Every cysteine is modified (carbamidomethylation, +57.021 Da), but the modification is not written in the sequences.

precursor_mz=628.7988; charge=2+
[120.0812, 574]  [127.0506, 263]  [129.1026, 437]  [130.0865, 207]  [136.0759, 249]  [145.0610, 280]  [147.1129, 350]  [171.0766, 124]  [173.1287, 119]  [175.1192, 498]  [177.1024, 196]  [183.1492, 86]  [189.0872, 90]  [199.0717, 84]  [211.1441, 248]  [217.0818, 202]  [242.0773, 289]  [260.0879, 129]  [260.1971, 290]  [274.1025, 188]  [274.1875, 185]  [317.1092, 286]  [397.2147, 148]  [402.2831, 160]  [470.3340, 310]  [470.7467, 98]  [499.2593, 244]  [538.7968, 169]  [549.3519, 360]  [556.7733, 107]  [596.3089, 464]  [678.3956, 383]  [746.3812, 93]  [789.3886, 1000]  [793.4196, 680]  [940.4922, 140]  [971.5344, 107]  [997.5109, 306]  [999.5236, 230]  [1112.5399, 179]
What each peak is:
y(1) +R 175.1192
y(2) +V 274.1875
y(3) +K 402.2831
y(4) +F 549.3519
y(5) +E 678.3956
y(6) +D 793.4196
y(6)++ 397.2147
y(7) +F 940.4922
y(7)++ 470.7467
y(8) +G 997.5109
y(8)++ 499.2593
y(9) +D 1112.5399
y(9)++ 556.7733
b(1) +(carb)-T 145.0610
b(2) +D 260.0879
b(3) +G 317.1092
b(2)-H2O 242.0773
imm(F) 120.0812
Candidate peptides:
* (carb)-TDGFDEFKVR (prob. 99%)
Mods: carbamylation on the N-terminus
Chemical formula: C55H81N15O19
Cleavages seen: 9 of 9
Organism: Homo sapiens
Precursor neutral mass: 1255.583 Da

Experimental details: The sample originates from Homo sapiens. The peptides result from digestion with trypsin. Tandem mass spectra were obtained by HCD.